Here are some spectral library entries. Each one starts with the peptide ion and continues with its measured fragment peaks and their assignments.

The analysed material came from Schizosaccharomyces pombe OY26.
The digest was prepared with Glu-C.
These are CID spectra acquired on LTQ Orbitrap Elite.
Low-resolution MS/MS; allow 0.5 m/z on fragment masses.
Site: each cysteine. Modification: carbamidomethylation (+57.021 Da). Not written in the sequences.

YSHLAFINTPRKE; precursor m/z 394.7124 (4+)
744.4/0.02(y6) 630.4/0.01 595.1/0.17(y10++) 586.7/0.01 585.9/0.01 572.4/0.01 556.4/0.02 555.4/0.01 538.6/0.15(y9++) 529.5/0.08
520.9/0.03 514.7/0.02 512.7/0.01 503.2/0.42(y8++) 501.3/0.01 494.2/0.03 484.3/0.01(b4-H2O iso1) 483.2/0.03(b4-H2O) 477.5/0.02 475.2/0.02
473.3/0.02 471.8/1.00(y12+++) 465.9/0.16 465.1/0.01 460.2/0.04 459.4/0.02 457.2/0.02 454.2/0.04 442.8/0.08(y11+++) 437.1/0.01
429.5/0.15(y7++) 420.6/0.04 414.2/0.01 409.3/0.02 370.1/0.02 364.0/0.07 362.6/0.01 359.4/0.02 355.4/0.02 352.2/0.01
350.2/0.01 347.3/0.01 346.2/0.02 338.1/0.03 335.7/0.04(y8+++) 286.5/0.01 272.8/0.07 264.2/0.01 251.1/0.01 233.2/0.01
225.1/0.04 147.0/0.01 136.0/0.07 120.0/0.02 119.0/0.02
ID confidence: 99%

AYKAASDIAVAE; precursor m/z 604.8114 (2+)
1062.7/0.10(b11 iso1) 1061.7/0.17(b11) 991.6/0.30(b10 iso1) 990.6/1.00(b10) 974.6/0.03(y10) 972.6/0.04(b10-H2O) 962.6/0.05 948.6/0.05 898.7/0.03 892.6/0.15(b9 iso1)
891.5/0.53(b9) 877.7/0.03 846.5/0.04(y9) 842.3/0.04 827.7/0.08 821.5/0.08(b8 iso1) 820.4/0.25(b8) 802.4/0.04(b8-H2O) 799.3/0.06 791.8/0.05
778.5/0.03 770.5/0.04 760.5/0.06 757.6/0.04 756.5/0.05 747.9/0.03 746.7/0.03 736.0/0.03 728.5/0.03 720.7/0.03
719.5/0.07 713.8/0.03 707.4/0.12(b7) 704.6/0.09 699.4/0.04 691.4/0.07 690.5/0.05 686.5/0.03 676.4/0.04 673.4/0.03
669.5/0.03 660.3/0.03 659.4/0.09 657.7/0.03 628.5/0.04 578.4/0.05 574.5/0.03 572.9/0.03 571.4/0.04 569.4/0.05
568.2/0.05 565.2/0.03 562.4/0.03 558.8/0.03 557.6/0.08 553.9/0.03 540.5/0.04 539.1/0.04 534.5/0.03 532.1/0.03
531.4/0.16(b11++) 529.2/0.05 522.3/0.07 517.3/0.05 515.4/0.04 513.5/0.03 511.4/0.04 509.1/0.04 508.4/0.04 506.5/0.04(b5 iso1)
505.3/0.20(b5) 502.3/0.04(y5) 496.0/0.32(b10++) 487.1/0.06 486.3/0.10 485.5/0.03 481.9/0.23 473.6/0.05 470.2/0.03 459.2/0.04
458.2/0.09 457.3/0.03 446.4/0.19(b9++) 441.4/0.03 434.4/0.05(b4) 432.5/0.04 414.6/0.03 410.5/0.03 399.5/0.03 389.2/0.19(y4)
388.1/0.05 387.3/0.03 371.4/0.03 363.2/0.04(b3) 355.5/0.03 318.2/0.08(y3) 235.3/0.03 219.1/0.34(y2) 207.2/0.03(a2) 201.1/0.03
ID confidence: 99%

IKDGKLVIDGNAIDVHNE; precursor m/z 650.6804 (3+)
1197.5/0.05 1196.6/0.05(y11) 1096.8/0.04 1084.6/0.05(y10 iso1) 1083.6/0.08(y10) 1066.5/0.04 1025.5/0.04 1024.5/0.06 983.6/0.06 982.6/0.05(b9)
969.7/0.08 968.5/0.13(y9) 919.7/0.08 912.5/0.05(y8 iso1) 911.4/0.08(y8) 877.5/0.04 869.5/0.05 868.6/0.05(b8 iso1) 867.6/0.11(b8) 855.4/1.00(y16++)
846.7/0.29 845.2/0.12(b16++) 837.8/0.04 828.5/0.04 827.5/0.04 798.5/0.15 797.5/0.27(y7 or y15++) 791.1/0.10 789.0/0.05 785.2/0.06
781.5/0.05 780.6/0.04 776.9/0.13(b15++) 770.5/0.04 768.4/0.05 760.6/0.04 755.8/0.10 754.5/0.17(b7) 751.6/0.06 742.5/0.04
741.4/0.08 736.5/0.03(b7-H2O) 727.8/0.45 726.5/0.60(y6) 724.7/0.04 718.0/0.12(b14-H2O++) 709.4/0.06(y6-NH3) 682.4/0.03 670.5/0.08 669.5/0.06(b13++)
615.5/0.10 614.4/0.15(y5 iso1) 613.3/0.90(y5) 608.4/0.03 607.5/0.11 604.6/0.21 602.0/0.14(b17+++) 600.5/0.03 599.2/0.12(y11++) 598.4/0.04
597.3/0.04 596.3/0.10 595.3/0.04(y5-H2O) 592.5/0.04 590.4/0.09 589.4/0.03 586.7/0.08 579.3/0.04 577.7/0.26(b11++) 576.4/0.05
568.7/0.12 564.1/0.05 563.3/0.05 555.1/0.04 547.3/0.04 542.3/0.08(y10++ or b5) 537.3/0.04 536.3/0.03 521.2/0.04 514.4/0.03
513.2/0.07 511.4/0.04 506.7/0.05 499.4/0.12(y4 iso1) 498.3/0.38(y4) 497.6/0.03 492.2/0.12(b9++) 486.2/0.04 466.2/0.08 454.2/0.05
450.5/0.04 449.4/0.04 434.7/0.07 399.2/0.15(y3) 363.9/0.05 352.3/0.04 341.3/0.04 262.1/0.05(y2) 242.2/0.04(b2) 237.1/0.06
ID confidence: 99%